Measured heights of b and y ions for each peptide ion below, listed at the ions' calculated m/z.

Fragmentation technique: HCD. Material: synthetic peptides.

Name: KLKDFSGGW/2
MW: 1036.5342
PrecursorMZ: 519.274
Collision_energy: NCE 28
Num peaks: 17
205.097 999 y1
242.186 116 b2
262.119 651 y2
319.140 156 y3
370.281 112 b3
388.719 13 b7++
406.172 148 y4
417.229 71 b8++
485.308 146 b4
553.241 134 y5
632.377 124 b5
668.267 69 y6
719.409 188 b6
776.430 361 b7
796.362 572 y7
833.452 976 b8
909.446 620 y8

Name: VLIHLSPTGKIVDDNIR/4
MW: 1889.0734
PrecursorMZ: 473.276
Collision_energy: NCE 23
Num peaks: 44
175.119 16 y1
213.160 150 b2
232.155 4 b4++
259.140 1 y4++
288.203 14 y2
288.697 18 b5++
316.654 2 y5++
326.244 2 b3
332.213 75 b6++
349.550 1 b10+++
366.188 10 y6++
380.739 7 b7++
387.245 4 b11+++
402.246 31 y3
409.895 214 y11+++
420.268 2 b12+++
422.730 16 y7++
431.263 4 b8++
438.905 18 y12+++
458.610 3 b13+++
459.774 1 b9++
463.303 48 b4
486.777 7 y8++
515.288 66 y9++
517.273 56 y4
522.286 280 y14+++
523.821 17 b10++
559.981 999 y15+++
565.812 92 y10++
576.387 27 b5
580.364 16 b11++
597.676 687 y16+++
614.338 408 y11++
632.300 80 y5
657.854 125 y12++
663.419 58 b6
687.411 3 b13++
714.396 172 y13++
731.368 91 y6
744.925 6 b14++
782.926 36 y14++
844.452 42 y7
918.541 2 b9
1029.569 5 y9

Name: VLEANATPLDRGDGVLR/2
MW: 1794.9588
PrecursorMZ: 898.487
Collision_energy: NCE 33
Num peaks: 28
175.119 527 y1
213.160 257 b2
288.203 46 y2
342.202 155 b3
413.239 60 b4
444.293 999 y4
527.282 38 b5
549.307 121 y10++
559.320 21 y5
590.820 16 b11++
598.320 95 b6
599.831 57 y11++
616.341 146 y6
635.349 64 y12++
692.371 33 y13++
699.367 32 b7
705.355 11 b14++
727.889 335 y14++
772.442 167 y7
792.410 65 y15++
848.952 48 y16++
1024.531 26 b10
1097.606 38 y10
1180.632 38 b11
1198.654 22 y11
1352.680 427 b13
1508.770 23 b15
1621.854 73 b16

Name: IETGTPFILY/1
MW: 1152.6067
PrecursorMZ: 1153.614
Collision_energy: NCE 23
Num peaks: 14
295.165 2 y2
344.182 4 b3
401.203 3 b4
408.249 14 y3
502.251 90 b5
599.304 38 b6
652.370 999 y5
746.372 190 b7
753.418 42 y6
810.440 39 y7
859.456 745 b8
911.487 121 y8
972.540 505 b9
1040.530 10 y9

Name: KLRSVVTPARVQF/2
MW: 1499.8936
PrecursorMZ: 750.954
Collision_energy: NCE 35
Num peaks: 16
166.086 445 y1
242.186 168 b2
294.145 156 y2
398.287 560 b3
554.851 999 b10++
630.365 364 y11++
668.415 409 b12++
683.456 237 b6
686.907 282 y12++
717.404 561 y6
784.504 563 b7
818.452 501 y7
917.520 764 y8
952.594 245 b9
1016.589 365 y9
1103.621 878 y10

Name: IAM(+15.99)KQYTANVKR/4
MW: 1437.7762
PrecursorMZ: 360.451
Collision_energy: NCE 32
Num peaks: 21
175.119 759 y1
185.128 99 b2
201.645 67 y3++
258.666 160 y4++
294.185 173 y5++
303.214 559 y2
332.164 17 b3
344.709 194 y6++
369.880 42 y9+++
376.194 21 b6++
402.282 520 y3
418.892 56 y10+++
426.240 137 y7++
442.571 30 y11+++
490.270 85 y8++
516.325 999 y4
554.317 185 y9++
587.362 946 y5
688.410 558 y6
851.473 414 y7
979.532 219 y8